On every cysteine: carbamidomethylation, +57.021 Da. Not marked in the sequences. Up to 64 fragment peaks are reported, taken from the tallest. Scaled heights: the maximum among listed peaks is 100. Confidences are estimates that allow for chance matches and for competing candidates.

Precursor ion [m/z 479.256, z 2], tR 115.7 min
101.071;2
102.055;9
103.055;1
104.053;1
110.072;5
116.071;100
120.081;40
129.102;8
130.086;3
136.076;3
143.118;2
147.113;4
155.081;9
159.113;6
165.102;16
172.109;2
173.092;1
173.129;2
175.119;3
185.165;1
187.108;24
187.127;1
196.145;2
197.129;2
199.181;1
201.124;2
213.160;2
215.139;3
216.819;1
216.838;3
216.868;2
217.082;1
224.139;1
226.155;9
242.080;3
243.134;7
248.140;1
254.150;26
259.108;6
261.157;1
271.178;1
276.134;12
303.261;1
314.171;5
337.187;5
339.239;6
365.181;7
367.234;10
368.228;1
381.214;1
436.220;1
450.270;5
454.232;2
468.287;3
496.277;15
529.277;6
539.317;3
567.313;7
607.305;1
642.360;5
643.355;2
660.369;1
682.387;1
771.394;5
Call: FQPGVLEAP, probability 0.99
PTMs: none
Chemical formula: C45H68N10O13
Intensity explained: 68%
Bonds covered: 5 of 8
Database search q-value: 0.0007
Source protein: Mitogen-activated protein kinase 3 (MAPK3, P27361)
Location: 371-379
Species: Homo sapiens
Measured neutral mass: 956.497 Da
Residues whose order the peaks leave open: F1-Q2, P3-V5
Interpreted peaks:
y1	116.071
immonium F	120.081
PGV internal	254.150
y2	187.108
PGVLE internal	496.277
b2	276.134
PGVL internal	367.234
PG internal	155.081
immonium E	102.055
y6-H2O	567.313
LE internal	243.134
b5	529.277
b2-NH3	259.108
LEA internal	314.171
b6	642.360
LE-CO internal	215.139
immonium Q	101.071
VL internal	213.160
VL-CO internal	185.165
a2	248.140

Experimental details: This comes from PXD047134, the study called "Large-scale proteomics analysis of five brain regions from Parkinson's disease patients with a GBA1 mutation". The origin of the sample is Homo sapiens. Conditions of this sample: material: brain tissue; clinical group: control. Proteins were proteolysed with trypsin. The mass spectrometer used was Q Exactive HF, with HCD as the fragmentation method.